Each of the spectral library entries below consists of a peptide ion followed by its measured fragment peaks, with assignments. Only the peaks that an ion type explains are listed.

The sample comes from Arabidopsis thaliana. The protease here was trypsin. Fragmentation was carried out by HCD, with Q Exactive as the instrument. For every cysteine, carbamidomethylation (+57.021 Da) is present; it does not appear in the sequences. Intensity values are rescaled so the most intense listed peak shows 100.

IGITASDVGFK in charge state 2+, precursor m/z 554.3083
120.08  20 (immonium F)
129.10  23 (y1-H2O)
130.09  4 (y1-NH3)
143.12  22 (a2)
147.11  12 (y1)
171.11  26 (b2)
173.09  7 (internal-TA)
187.14  40 (internal-IT-CO)
197.13  9 (internal-IT-H2O)
215.14  27 (internal-IT)
254.15  6 (internal-GIT-H2O)
272.16  9 (internal-GIT)
284.20  5 (b3)
294.18  9 (y2)
343.20  4 (internal-GITA)
351.20  31 (y3)
375.15  6 (internal-TASD)
385.25  4 (b4)
450.27  38 (y4)
565.30  10 (y5)
652.33  32 (y6)
723.37  47 (y7)
806.41  6 (y8-H2O)
824.42  100 (y8)
937.50  11 (y9)
976.52  4 (y10-H2O)
994.52  45 (y10)
Confidence: 99%

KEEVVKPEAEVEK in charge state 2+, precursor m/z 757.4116
129.10  91 (y1-H2O)
130.09  29 (y1-NH3)
147.11  64 (y1)
240.13  25 (b2-H2O)
258.15  33 (b2)
276.16  25 (y2)
427.18  17 (internal-PEAE)
458.26  23 (a4)
486.26  27 (b4)
526.25  17 (internal-PEAEV)
585.33  39 (b5)
713.42  35 (b6)
801.40  100 (y7)
929.49  47 (y8)
1028.57  24 (y9)
Confidence: 99%

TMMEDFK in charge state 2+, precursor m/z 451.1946
104.05  29 (immonium M)
120.08  69 (immonium F)
129.10  53 (y1-H2O)
130.09  19 (y1-NH3)
147.11  48 (y1)
205.10  100 (a2)
233.10  27 (b2)
276.17  13 (y2-H2O)
294.18  96 (y2)
376.12  63 (internal-MED)
391.20  4 (y3-H2O)
409.21  30 (y3)
507.16  4 (internal-MMED)
520.24  11 (y4-H2O)
538.25  19 (y4)
669.29  74 (y5)
800.34  9 (y6)
Confidence: 99%

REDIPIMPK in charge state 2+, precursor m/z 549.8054
101.11  2 (immonium K)
104.05  14 (immonium M)
129.10  20 (y1-H2O)
130.09  6 (y1-NH3)
147.11  22 (y1)
183.15  3 (internal-IP-CO)
201.12  5 (internal-DI-CO)
211.14  3 (internal-IP)
226.16  22 (y2-H2O)
227.14  3 (y2-NH3)
229.12  2 (internal-DI)
244.17  100 (y2)
306.16  8 (b5^2)
375.21  13 (y3)
384.15  3 (b3-NH3)
401.18  26 (b3)
497.24  3 (b4-NH3)
514.26  43 (b4)
541.29  2 (prec-NH3^2)
585.34  3 (y5)
611.32  4 (b5)
696.41  29 (a6)
707.38  4 (b6-NH3)
724.40  55 (b6)
827.45  52 (a7)
855.44  71 (b7)
Confidence: 99%

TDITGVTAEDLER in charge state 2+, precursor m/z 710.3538
175.12  22 (y1)
187.14  6 (internal-IT-CO)
189.09  12 (a2)
201.12  11 (internal-VT)
215.14  15 (internal-IT)
217.08  48 (b2)
245.08  13 (internal-ED)
258.15  7 (internal-TGV)
312.16  6 (b3-H2O)
330.17  15 (b3)
359.19  4 (internal-TGVT)
413.20  7 (b4-H2O)
417.25  27 (y3)
431.21  11 (b4)
470.23  6 (b5-H2O)
488.24  6 (b5)
532.27  15 (y4)
661.32  16 (y5)
732.35  30 (y6)
815.39  4 (y7-H2O)
833.40  100 (y7)
932.47  19 (y8)
989.49  66 (y9)
1090.54  51 (y10)
1203.62  4 (y11)
Confidence: 99%